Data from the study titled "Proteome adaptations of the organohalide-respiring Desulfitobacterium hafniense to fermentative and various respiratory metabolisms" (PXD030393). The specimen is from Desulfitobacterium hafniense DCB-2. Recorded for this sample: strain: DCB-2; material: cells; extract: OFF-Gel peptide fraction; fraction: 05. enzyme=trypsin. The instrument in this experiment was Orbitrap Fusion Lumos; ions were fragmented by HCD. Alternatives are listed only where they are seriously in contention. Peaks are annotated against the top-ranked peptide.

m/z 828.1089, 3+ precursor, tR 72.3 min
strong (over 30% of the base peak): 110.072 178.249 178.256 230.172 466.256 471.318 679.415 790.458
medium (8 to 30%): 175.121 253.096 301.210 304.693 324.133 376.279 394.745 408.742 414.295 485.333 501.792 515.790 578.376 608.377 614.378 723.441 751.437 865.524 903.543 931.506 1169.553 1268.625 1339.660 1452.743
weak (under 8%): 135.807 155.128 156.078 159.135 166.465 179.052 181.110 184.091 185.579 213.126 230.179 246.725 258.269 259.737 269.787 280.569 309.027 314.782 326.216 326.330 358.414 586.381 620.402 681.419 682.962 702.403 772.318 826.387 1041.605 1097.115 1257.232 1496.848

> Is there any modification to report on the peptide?
Yes, report a TMT 6/10/11-plex tag on the N-terminus.

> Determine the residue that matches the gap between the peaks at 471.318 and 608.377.
A gap of 137.059 fits histidine (H), residue mass 137.059.

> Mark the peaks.
175.121 y1 +R | 1169.553 y10 | 1268.625 y11 +V | 1339.660 y12 +A | 1452.743 y13 +I | 471.318 b2 +(+229.16)-LQ | 608.377 b3 +H | 304.693 b3++ | 679.415 b4 +A | 408.742 b5++ +H | 931.506 b6 +D | 466.256 b6++ | 515.790 b7++ +V | 324.133 int(AHD) | 110.072 H immonium | 230.172 tag ion

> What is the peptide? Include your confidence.
1. (+229.16)-LQHAHDVIAVSTTQEEVGYR 99%

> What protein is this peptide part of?
Peptidase M42 family protein (Dhaf_2768, B8FX73), residues 197 to 216.